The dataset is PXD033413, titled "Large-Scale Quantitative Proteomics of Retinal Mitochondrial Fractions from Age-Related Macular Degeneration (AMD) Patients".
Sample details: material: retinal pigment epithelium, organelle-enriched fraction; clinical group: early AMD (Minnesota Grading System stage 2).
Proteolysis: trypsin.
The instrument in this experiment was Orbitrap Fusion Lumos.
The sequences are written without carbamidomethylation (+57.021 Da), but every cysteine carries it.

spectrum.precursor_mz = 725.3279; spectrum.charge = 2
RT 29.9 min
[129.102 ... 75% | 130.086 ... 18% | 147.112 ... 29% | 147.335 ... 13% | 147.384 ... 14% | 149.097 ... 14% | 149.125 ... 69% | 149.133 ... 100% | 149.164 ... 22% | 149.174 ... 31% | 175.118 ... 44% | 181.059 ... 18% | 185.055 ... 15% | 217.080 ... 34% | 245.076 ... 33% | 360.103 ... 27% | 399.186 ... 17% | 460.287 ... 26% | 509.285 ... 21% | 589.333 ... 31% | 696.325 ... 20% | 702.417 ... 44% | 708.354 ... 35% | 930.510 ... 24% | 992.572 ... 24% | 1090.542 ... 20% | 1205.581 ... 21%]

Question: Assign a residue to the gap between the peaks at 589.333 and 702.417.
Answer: Subtraction gives 113.084, which matches the residue mass of leucine or isoleucine (L/I) (113.084).

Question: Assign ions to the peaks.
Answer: y1 +K (147.11) | y4 +GQK (460.29) | y5 +E (589.33) | y6 +L (702.42) | y10 (1205.58) | b2 +DE (245.08) | b3 +D (360.10) | y1-18 (129.10) | y1-17 (130.09) | a2 (217.08)

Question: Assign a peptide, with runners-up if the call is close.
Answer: DEDCDLLEGQKK
Conf.: confident
Also possible: -